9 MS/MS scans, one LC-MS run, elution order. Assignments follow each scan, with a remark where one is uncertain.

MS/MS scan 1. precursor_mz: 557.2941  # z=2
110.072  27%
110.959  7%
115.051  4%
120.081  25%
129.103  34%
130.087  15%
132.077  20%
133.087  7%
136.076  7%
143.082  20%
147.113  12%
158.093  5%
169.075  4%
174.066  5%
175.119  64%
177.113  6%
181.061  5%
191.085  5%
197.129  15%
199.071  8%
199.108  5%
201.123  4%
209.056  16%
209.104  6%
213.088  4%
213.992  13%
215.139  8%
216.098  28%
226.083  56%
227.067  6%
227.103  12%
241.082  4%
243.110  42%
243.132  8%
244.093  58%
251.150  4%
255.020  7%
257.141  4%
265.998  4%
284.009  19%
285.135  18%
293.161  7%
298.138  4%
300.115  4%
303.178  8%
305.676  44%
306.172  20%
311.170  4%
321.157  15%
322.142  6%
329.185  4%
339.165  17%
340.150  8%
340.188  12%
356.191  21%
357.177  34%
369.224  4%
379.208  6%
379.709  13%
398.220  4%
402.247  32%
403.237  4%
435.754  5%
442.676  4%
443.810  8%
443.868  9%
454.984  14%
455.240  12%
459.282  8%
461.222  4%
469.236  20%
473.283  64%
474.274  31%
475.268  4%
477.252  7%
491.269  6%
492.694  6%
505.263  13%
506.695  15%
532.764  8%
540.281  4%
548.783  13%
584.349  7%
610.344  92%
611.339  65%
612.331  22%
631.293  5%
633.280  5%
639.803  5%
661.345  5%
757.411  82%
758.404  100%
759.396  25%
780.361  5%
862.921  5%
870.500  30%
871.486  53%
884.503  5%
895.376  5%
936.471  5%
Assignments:
m/z 175.119: y1
m/z 303.178: y2
m/z 402.247: y3
m/z 473.283: y4
m/z 610.344: y5
m/z 305.676: y5^2+
m/z 757.411: y6
m/z 379.208: y6^2+
m/z 870.500: y7
m/z 435.754: y7^2+
m/z 244.093: b2
m/z 357.177: b3
m/z 321.157: b5^2+
m/z 158.093: y1-NH3
m/z 491.269: y8-NH3^2+
m/z 226.083: b2-H2O
m/z 227.067: b2-NH3
m/z 339.165: b3-H2O
m/z 340.150: b3-NH3
m/z 216.098: a2
m/z 329.185: a3
m/z 548.783: prec-NH3^2+
m/z 209.104: internal HA
m/z 257.141: internal FH-CO
m/z 285.135: internal FH
m/z 398.220: internal LFH
m/z 455.240: internal FHAV
m/z 110.072: imm(H)
m/z 120.081: imm(F)
Sequence: N(+0.98)QLFHAVQR (prob. 50%); or NQ(+0.98)LFHAVQR (prob. 45%)
The site of the modification is ambiguous.

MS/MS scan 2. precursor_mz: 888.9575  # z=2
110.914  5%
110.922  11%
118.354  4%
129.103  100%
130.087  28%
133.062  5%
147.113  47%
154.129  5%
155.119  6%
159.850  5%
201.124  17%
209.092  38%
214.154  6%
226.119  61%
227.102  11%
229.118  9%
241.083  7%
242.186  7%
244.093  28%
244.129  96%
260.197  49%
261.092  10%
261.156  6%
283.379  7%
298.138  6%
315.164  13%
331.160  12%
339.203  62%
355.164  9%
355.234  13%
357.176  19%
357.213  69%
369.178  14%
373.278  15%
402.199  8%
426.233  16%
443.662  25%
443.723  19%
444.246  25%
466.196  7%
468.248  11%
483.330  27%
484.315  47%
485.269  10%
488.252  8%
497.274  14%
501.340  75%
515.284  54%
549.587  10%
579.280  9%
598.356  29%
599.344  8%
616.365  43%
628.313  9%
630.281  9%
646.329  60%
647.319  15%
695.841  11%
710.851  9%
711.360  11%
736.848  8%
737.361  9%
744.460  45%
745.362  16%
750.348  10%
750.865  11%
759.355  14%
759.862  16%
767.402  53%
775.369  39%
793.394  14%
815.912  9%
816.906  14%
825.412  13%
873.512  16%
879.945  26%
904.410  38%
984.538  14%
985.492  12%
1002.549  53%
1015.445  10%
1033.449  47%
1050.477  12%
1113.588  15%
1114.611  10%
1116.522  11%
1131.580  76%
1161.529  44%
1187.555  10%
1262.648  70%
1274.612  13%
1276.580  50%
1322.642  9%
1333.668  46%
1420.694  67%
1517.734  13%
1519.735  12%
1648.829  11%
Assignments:
m/z 147.113: y1
m/z 260.197: y2
m/z 373.278: y3
m/z 501.340: y4
m/z 616.365: y5
m/z 744.460: y6
m/z 873.512: y7
m/z 1002.549: y8
m/z 1131.580: y9
m/z 1262.648: y10
m/z 1333.668: y11
m/z 1420.694: y12
m/z 710.851: y12^2+
m/z 767.402: y13^2+
m/z 1648.829: y14
m/z 244.129: b2
m/z 357.213: b3
m/z 444.246: b4
m/z 515.284: b5
m/z 646.329: b6
m/z 775.369: b7
m/z 904.410: b8
m/z 1033.449: b9
m/z 1161.529: b10
m/z 1276.580: b11
m/z 1517.734: b13
m/z 759.355: b13^2+
m/z 815.912: b14^2+
m/z 129.103: y1-H2O
m/z 130.087: y1-NH3
m/z 242.186: y2-H2O
m/z 483.330: y4-H2O
m/z 484.315: y4-NH3
m/z 598.356: y5-H2O
m/z 599.344: y5-NH3
m/z 984.538: y8-H2O
m/z 1113.588: y9-H2O
m/z 226.119: b2-H2O
m/z 227.102: b2-NH3
m/z 339.203: b3-H2O
m/z 426.233: b4-H2O
m/z 497.274: b5-H2O
m/z 628.313: b6-H2O
m/z 1015.445: b9-H2O
m/z 630.281: b11-NH3^2+
m/z 750.348: b13-H2O^2+
m/z 879.945: prec-H2O^2+
m/z 201.124: internal IS
m/z 229.118: internal DI
m/z 244.093: internal DQ
m/z 261.092: internal ME
m/z 355.234: internal QLI
m/z 357.176: internal DQL
m/z 759.862: b13^2+ 13C
Sequence: KDISAMEEEKDQLIK (prob. 99%)
Calculated mass: 1775.8975 Da

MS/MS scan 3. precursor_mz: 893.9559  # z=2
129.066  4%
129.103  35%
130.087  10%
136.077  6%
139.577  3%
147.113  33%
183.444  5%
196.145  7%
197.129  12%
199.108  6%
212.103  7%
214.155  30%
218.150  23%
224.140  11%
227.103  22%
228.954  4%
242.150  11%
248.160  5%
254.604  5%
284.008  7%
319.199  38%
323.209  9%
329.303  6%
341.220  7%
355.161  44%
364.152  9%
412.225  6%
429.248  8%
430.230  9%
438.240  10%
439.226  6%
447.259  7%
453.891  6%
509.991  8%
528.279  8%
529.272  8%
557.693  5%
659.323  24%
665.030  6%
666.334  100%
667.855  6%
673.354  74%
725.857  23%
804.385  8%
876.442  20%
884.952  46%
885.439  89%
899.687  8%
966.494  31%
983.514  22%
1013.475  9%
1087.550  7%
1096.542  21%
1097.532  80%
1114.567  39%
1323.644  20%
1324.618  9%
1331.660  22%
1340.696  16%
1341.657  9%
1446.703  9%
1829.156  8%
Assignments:
m/z 147.113: y1
m/z 218.150: y2
m/z 319.199: y3
m/z 447.259: y4
m/z 673.354: y6
m/z 804.385: y7
m/z 1331.660: y11
m/z 666.334: y11^2+
m/z 1446.703: y12
m/z 242.150: b2
m/z 341.220: b3
m/z 983.514: b8
m/z 1114.567: b9
m/z 129.103: y1-H2O
m/z 130.087: y1-NH3
m/z 429.248: y4-H2O
m/z 430.230: y4-NH3
m/z 224.140: b2-H2O
m/z 323.209: b3-H2O
m/z 438.240: b4-H2O
m/z 439.226: b4-NH3
m/z 966.494: b8-NH3
m/z 1096.542: b9-H2O
m/z 1097.532: b9-NH3
m/z 1323.644: b11-NH3
m/z 725.857: b12-H2O^2+
m/z 214.155: a2
m/z 884.952: prec-H2O^2+
m/z 885.439: prec-NH3^2+
m/z 199.108: internal PE-CO
m/z 227.103: internal PE
m/z 355.161: internal PEQ
m/z 528.279: internal IREE
Sequence: QLVDIREEMPEQTAK (prob. 99%)
Calculated mass: 1785.8931 Da

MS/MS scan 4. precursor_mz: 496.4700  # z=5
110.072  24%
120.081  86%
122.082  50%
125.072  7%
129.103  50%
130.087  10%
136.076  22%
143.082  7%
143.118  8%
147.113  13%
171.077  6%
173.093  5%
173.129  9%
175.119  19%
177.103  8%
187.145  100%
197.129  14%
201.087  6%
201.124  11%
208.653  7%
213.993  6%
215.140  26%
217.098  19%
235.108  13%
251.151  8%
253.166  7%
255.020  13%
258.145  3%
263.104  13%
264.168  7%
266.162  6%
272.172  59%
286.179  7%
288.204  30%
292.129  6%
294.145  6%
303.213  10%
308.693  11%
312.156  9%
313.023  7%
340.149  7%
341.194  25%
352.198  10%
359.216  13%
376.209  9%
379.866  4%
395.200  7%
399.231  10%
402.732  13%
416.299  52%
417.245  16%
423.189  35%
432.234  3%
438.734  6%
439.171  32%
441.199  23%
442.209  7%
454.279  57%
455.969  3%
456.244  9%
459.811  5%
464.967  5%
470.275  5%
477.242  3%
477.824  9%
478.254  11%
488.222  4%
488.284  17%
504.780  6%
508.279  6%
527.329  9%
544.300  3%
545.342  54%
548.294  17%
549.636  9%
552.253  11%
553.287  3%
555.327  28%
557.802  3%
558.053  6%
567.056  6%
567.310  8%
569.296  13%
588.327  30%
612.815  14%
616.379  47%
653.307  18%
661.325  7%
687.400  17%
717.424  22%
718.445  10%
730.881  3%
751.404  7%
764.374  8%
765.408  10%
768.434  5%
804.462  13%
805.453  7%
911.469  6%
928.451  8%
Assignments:
m/z 147.113: y1
m/z 303.213: y2
m/z 416.299: y3
m/z 208.653: y3^2+
m/z 545.342: y4
m/z 616.379: y5
m/z 308.693: y5^2+
m/z 717.424: y6
m/z 359.216: y6^2+
m/z 804.462: y7
m/z 402.732: y7^2+
m/z 504.780: y9^2+
m/z 548.294: y10^2+
m/z 215.140: b2
m/z 352.198: b3
m/z 129.103: y1-H2O
m/z 130.087: y1-NH3
m/z 527.329: y4-H2O
m/z 264.168: y4-H2O^2+
m/z 197.129: b2-H2O
m/z 187.145: a2
m/z 258.145: internal ISG
m/z 292.129: internal SGF
m/z 470.275: internal AEIR
m/z 110.072: imm(H)
m/z 120.081: imm(F)
m/z 136.076: imm(Y)
Sequence: TLHKEYEQLKISGFSTAEIRK (prob. 90%)
Calculated mass: 2477.3278 Da

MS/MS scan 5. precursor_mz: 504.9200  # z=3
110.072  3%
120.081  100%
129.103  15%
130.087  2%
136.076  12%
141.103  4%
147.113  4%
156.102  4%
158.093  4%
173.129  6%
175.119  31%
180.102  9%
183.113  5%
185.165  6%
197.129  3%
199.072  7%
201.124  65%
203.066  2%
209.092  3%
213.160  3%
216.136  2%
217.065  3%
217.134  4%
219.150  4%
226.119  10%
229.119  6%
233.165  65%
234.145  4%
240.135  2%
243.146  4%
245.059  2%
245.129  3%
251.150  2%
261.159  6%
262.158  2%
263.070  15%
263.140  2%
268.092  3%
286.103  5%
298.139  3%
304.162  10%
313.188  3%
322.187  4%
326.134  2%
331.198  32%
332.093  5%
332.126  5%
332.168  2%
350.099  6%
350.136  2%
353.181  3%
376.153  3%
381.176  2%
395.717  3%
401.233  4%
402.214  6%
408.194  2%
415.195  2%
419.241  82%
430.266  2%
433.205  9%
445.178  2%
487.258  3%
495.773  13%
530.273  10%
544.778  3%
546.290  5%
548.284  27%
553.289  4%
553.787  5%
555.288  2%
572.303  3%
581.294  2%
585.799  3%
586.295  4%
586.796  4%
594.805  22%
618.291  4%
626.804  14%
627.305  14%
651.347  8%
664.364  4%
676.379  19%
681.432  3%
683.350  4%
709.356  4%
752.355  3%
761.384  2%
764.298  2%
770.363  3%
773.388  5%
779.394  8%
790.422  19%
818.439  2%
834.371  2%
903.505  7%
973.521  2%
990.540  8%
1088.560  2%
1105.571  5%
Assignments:
m/z 175.119: y1
m/z 322.187: y2
m/z 419.241: y3
m/z 548.284: y4
m/z 676.379: y5
m/z 790.422: y6
m/z 395.717: y6^2+
m/z 903.505: y7
m/z 990.540: y8
m/z 495.773: y8^2+
m/z 1105.571: y9
m/z 553.289: y9^2+
m/z 626.804: y10^2+
m/z 683.350: y11^2+
m/z 261.159: b2
m/z 408.194: b3
m/z 158.093: y1-NH3
m/z 401.233: y3-H2O
m/z 402.214: y3-NH3
m/z 530.273: y4-H2O
m/z 773.388: y6-NH3
m/z 973.521: y8-NH3
m/z 487.258: y8-NH3^2+
m/z 544.778: y9-NH3^2+
m/z 594.805: y10-CH4SO^2+
m/z 618.291: y10-NH3^2+
m/z 651.347: y11-CH4SO^2+
m/z 243.146: b2-H2O
m/z 233.165: a2
m/z 173.129: internal SL-CO
m/z 183.113: internal SL-H2O
m/z 201.124: internal SL
m/z 203.066: internal DS
m/z 217.134: internal PF-CO
m/z 245.129: internal PF
m/z 263.070: internal M(+15.99)D
m/z 332.093: internal M(+15.99)DS-H2O
m/z 350.099: internal M(+15.99)DS
m/z 376.153: internal IM(+15.99)D
m/z 120.081: imm(F)
m/z 553.787: y9^2+ 13C
m/z 627.305: y10^2+ 13C
Sequence: FIM(+15.99)DSLNKEPFR (prob. 90%)
Calculated mass: 1511.7443 Da

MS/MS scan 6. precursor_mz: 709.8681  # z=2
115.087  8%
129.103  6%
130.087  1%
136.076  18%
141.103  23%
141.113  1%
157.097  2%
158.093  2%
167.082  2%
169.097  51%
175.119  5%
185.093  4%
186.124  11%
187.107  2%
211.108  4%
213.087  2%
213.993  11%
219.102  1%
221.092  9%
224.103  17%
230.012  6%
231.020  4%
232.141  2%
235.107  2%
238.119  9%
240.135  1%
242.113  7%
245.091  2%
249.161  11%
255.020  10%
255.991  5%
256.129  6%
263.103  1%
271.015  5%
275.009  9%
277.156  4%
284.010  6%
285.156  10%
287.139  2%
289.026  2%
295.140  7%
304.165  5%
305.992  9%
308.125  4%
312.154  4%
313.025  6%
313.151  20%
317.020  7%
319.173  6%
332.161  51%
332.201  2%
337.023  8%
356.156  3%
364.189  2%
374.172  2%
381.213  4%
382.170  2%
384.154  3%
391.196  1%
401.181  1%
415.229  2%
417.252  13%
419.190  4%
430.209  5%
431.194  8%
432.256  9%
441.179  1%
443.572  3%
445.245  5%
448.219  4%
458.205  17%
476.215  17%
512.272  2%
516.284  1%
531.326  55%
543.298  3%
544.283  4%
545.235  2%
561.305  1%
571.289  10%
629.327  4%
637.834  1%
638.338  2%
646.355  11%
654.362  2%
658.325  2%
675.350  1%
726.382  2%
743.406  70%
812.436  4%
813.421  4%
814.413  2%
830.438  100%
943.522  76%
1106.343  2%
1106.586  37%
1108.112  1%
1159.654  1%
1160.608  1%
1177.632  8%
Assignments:
m/z 175.119: y1
m/z 232.141: y2
m/z 319.173: y3
m/z 432.256: y4
m/z 531.326: y5
m/z 646.355: y6
m/z 743.406: y7
m/z 830.438: y8
m/z 943.522: y9
m/z 1106.586: y10
m/z 1177.632: y11
m/z 242.113: b3
m/z 313.151: b4
m/z 476.215: b5
m/z 158.093: y1-NH3
m/z 415.229: y4-NH3
m/z 629.327: y6-NH3
m/z 726.382: y7-NH3
m/z 224.103: b3-H2O
m/z 295.140: b4-H2O
m/z 458.205: b5-H2O
m/z 571.289: b6-H2O
m/z 658.325: b7-H2O
m/z 285.156: a4
m/z 448.219: a5
m/z 141.103: internal PA-CO
m/z 157.097: internal SP-CO
m/z 167.082: internal SP-H2O
m/z 169.097: internal PA
m/z 185.093: internal SP
m/z 213.087: internal PD
m/z 235.107: internal AY
m/z 238.119: internal SPA-H2O
m/z 249.161: internal YI-CO
m/z 256.129: internal SPA
m/z 277.156: internal YI
m/z 312.154: internal PDV
m/z 332.161: internal PAY
m/z 364.189: internal YIS
m/z 445.245: internal PAYI
m/z 512.272: internal PDVLS
m/z 136.076: imm(Y)
Sequence: GSPAYISPDVLSGR (prob. 99%)
Calculated mass: 1417.7201 Da

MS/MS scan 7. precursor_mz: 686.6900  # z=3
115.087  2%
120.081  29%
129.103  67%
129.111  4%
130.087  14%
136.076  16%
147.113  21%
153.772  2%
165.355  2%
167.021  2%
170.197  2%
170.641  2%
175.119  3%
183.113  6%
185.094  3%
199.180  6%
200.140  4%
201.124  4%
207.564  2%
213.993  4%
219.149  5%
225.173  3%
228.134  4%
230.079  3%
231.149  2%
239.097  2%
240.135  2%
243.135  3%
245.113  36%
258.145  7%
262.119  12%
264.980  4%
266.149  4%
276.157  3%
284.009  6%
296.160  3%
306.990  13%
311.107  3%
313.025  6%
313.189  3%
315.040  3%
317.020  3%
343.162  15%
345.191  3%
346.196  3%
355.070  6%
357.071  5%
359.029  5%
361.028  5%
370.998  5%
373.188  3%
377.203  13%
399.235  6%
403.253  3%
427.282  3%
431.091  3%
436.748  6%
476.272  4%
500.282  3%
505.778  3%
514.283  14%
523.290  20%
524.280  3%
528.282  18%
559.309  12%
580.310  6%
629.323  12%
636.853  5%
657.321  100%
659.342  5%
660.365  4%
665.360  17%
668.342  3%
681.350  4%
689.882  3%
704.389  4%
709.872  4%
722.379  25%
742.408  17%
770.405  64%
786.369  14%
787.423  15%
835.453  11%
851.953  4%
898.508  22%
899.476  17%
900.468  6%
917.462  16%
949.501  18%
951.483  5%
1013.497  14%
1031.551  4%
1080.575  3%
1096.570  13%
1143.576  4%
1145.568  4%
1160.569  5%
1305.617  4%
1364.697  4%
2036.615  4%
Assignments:
m/z 147.113: y1
m/z 276.157: y2
m/z 377.203: y3
m/z 476.272: y4
m/z 786.369: y6
m/z 1013.497: y8
m/z 1160.569: y9
m/z 951.483: y15^2+
m/z 399.235: b3
m/z 528.282: b4
m/z 657.321: b5
m/z 770.405: b6
m/z 898.508: b7
m/z 523.290: b8^2+
m/z 580.310: b9^2+
m/z 636.853: b10^2+
m/z 129.103: y1-H2O
m/z 130.087: y1-NH3
m/z 258.145: y2-H2O
m/z 559.309: y5-CH4SO
m/z 835.453: y7-CH4SO
m/z 949.501: y8-CH4SO
m/z 1096.570: y9-CH4SO
m/z 514.283: b8-H2O^2+
m/z 709.872: b11-NH3^2+
m/z 129.111: a1
m/z 500.282: a4
m/z 629.323: a5
m/z 742.408: a6
m/z 665.360: prec-CH4SO^3+
m/z 183.113: internal VT-H2O
m/z 200.140: internal NL-CO
m/z 201.124: internal VT
m/z 228.134: internal NL
m/z 243.135: internal LE
m/z 262.119: internal FN
m/z 311.107: internal YM(+15.99)
m/z 120.081: imm(F)
m/z 136.076: imm(Y)
Sequence: RLEEEIKFNLYM(+15.99)VTEK (prob. 99%)
Calculated mass: 2057.0503 Da

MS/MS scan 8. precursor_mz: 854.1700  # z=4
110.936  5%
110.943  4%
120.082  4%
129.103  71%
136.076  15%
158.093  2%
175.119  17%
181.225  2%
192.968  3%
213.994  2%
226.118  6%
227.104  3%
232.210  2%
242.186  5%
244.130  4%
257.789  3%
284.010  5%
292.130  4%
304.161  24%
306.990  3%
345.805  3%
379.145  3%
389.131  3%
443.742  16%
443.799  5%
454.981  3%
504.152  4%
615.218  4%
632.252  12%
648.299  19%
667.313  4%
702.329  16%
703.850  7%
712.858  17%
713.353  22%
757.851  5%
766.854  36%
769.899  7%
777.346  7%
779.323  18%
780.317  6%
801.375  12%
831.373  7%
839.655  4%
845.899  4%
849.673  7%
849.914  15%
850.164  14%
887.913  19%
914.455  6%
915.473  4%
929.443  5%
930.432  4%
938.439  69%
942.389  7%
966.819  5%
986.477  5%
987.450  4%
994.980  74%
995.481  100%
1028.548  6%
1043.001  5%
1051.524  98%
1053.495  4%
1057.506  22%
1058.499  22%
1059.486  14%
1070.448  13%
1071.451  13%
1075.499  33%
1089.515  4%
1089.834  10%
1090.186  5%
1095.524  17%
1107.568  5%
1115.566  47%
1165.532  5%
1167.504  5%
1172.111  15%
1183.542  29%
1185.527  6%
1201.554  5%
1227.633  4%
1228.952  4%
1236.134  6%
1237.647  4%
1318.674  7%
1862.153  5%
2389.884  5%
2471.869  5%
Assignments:
m/z 175.119: y1
m/z 304.161: y2
m/z 648.299: y5
m/z 777.346: y6
m/z 1075.499: y9
m/z 702.329: y12^2+
m/z 766.854: y13^2+
m/z 831.373: y14^2+
m/z 887.913: y15^2+
m/z 938.439: y16^2+
m/z 994.980: y17^2+
m/z 1051.524: y18^2+
m/z 1115.566: y19^2+
m/z 1172.111: y20^2+
m/z 1236.134: y21^2+
m/z 1095.524: y28^3+
m/z 244.130: b2
m/z 632.252: b6
m/z 779.323: b7
m/z 942.389: b8
m/z 1070.448: b9
m/z 1183.542: b10
m/z 712.858: b12^2+
m/z 1318.674: b23^2+
m/z 158.093: y1-NH3
m/z 929.443: y8-H2O
m/z 930.432: y8-NH3
m/z 1057.506: y9-H2O
m/z 757.851: y13-H2O^2+
m/z 986.477: y17-NH3^2+
m/z 1043.001: y18-NH3^2+
m/z 1227.633: y21-NH3^2+
m/z 226.118: b2-H2O
m/z 227.104: b2-NH3
m/z 615.218: b6-NH3
m/z 1165.532: b10-H2O
m/z 703.850: b12-H2O^2+
m/z 849.673: prec-NH3^4+
m/z 242.186: internal LK
m/z 292.130: internal YQ
m/z 389.131: internal DGTD
m/z 120.082: imm(F)
m/z 136.076: imm(Y)
m/z 713.353: b12^2+ 13C
m/z 995.481: y17^2+ 13C
m/z 1071.451: b9 13C
Sequence: KDGTDDFYQLKILTLEERGDQGIESQEER isolated at M+1 (prob. 90%)
Calculated mass: 3411.6430 Da

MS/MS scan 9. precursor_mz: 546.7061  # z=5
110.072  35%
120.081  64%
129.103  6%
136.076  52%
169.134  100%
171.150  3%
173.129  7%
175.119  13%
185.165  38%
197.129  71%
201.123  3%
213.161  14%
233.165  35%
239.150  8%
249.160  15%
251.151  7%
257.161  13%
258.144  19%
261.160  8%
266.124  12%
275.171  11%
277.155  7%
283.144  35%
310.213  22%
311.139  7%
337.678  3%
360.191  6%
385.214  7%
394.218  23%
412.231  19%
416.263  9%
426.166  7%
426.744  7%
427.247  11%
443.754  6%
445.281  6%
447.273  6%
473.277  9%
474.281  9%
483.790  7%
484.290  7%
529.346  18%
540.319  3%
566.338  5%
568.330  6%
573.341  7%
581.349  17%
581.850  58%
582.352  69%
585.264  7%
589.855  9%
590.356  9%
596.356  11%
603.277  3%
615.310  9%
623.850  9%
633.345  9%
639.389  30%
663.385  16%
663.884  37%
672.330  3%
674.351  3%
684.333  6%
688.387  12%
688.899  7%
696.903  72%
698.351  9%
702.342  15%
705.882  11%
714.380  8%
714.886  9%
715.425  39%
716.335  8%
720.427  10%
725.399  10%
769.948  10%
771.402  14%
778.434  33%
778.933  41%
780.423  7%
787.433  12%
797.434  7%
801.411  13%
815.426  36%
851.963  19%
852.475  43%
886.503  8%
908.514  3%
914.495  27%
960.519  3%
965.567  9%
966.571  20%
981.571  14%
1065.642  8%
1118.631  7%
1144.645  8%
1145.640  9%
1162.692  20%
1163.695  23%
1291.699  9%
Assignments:
m/z 275.171: y2
m/z 412.231: y3
m/z 596.356: y5
m/z 725.399: y6
m/z 540.319: y9^2+
m/z 589.855: y10^2+
m/z 639.389: y11^2+
m/z 696.903: y12^2+
m/z 778.434: y13^2+
m/z 851.963: y14^2+
m/z 908.514: y15^2+
m/z 201.123: b2
m/z 615.310: b5
m/z 815.426: b7
m/z 914.495: b8
m/z 129.103: y1-H2O
m/z 257.161: y2-H2O
m/z 258.144: y2-NH3
m/z 394.218: y3-H2O
m/z 688.387: y12-NH3^2+
m/z 698.351: b6-H2O
m/z 173.129: a2
m/z 787.433: a7
m/z 886.503: a8
m/z 426.166: internal FYD
m/z 484.290: internal RVVE
m/z 110.072: imm(H)
m/z 120.081: imm(F)
m/z 136.076: imm(Y)
m/z 590.356: y10^2+ 13C
m/z 778.933: y13^2+ 13C
Sequence: LSERETVVIFYDVVRVVEALHQK (prob. 99%)
Calculated mass: 2728.4912 Da
Another precursor seems to contribute: PVIYPVLHWLLQR, 3+, precursor 545.32. Ions: y1 175.119, b2 197.129, b3 310.213, y3 416.263, b4 473.277, y4 529.346, y5 715.425, y7 965.567

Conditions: Sample from Homo sapiens. The peptides come from proteins digested with trypsin. Fragmentation mode: HCD.